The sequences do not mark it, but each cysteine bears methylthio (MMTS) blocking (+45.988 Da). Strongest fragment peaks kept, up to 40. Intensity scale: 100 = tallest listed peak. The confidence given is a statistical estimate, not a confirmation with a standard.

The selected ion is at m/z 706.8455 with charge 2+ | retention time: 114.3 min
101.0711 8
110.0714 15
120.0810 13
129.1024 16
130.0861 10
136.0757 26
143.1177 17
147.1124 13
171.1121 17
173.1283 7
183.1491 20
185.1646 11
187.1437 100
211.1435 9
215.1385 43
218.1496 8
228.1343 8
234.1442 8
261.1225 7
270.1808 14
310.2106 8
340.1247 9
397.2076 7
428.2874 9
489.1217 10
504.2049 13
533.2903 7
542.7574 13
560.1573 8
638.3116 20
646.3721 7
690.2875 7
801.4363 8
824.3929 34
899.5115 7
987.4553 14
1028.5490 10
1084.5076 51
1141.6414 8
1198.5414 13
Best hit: TLNPYWNETFK
Probability correct: 99%
Molecular formula: C67H93N15O19; Bonds covered: 6 of 10; Species: Saccharomyces cerevisiae; Precursor neutral mass: 1411.676 Da; Residues whose order the peaks leave open: T1-L2, N7-F10
Fragment annotation:
mz,ion
187.1437,a_2
1084.5076,y_8
215.1385,b_2
824.3929,y_6
136.0757,immonium Y
638.3116,y_5
129.1024,y_1-H2O
987.4553,y_7
147.1124,y_1
1198.5414,y_9
120.0810,immonium F
542.7574,y_8^2+
130.0861,y_1-NH3
228.1343,internal LN
261.1225,internal PY
690.2875,internal PYWNE

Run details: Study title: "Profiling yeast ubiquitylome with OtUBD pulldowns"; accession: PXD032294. Origin (species): Saccharomyces cerevisiae. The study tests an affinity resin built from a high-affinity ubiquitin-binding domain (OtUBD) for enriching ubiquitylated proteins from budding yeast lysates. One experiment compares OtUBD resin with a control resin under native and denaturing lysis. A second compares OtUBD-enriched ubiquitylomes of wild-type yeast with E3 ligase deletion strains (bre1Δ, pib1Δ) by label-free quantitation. Experimental condition: material: whole cell lysate, affinity pulldown eluate; medium: YPD; time: mid-exponential phase. The proteins underwent trypsin digestion. MS used: Q Exactive.